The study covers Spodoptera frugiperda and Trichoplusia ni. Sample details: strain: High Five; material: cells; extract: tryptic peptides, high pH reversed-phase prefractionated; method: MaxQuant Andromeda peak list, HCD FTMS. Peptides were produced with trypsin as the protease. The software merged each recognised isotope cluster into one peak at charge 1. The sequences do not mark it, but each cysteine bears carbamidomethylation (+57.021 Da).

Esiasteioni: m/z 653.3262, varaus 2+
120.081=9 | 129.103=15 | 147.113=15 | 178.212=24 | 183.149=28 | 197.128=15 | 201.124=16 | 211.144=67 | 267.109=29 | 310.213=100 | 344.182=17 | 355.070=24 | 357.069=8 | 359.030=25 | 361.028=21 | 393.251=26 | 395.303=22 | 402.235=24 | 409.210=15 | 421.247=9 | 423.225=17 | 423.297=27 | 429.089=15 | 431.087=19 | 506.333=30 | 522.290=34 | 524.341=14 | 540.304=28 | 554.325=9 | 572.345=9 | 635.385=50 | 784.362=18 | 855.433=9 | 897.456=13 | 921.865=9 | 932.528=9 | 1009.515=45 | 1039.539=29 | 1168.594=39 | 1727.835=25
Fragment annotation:
147.113 y1
409.210 y3
522.290 y4
855.433 y7
1039.539 y9
1168.594 y10
267.109 b2
784.362 b7
897.456 b8
129.103 y1-H2O
120.081 Imm-F
Call: HEALGEFIFDK
Conf.: secure
Mass error: -1.7 ppm; Matched intensity: 23%; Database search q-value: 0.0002; Protein match: Ferritin heavy chain (Fer1HCH, A0A7E5WTY7); Location: 194-204; Observed mass: 1304.638 Da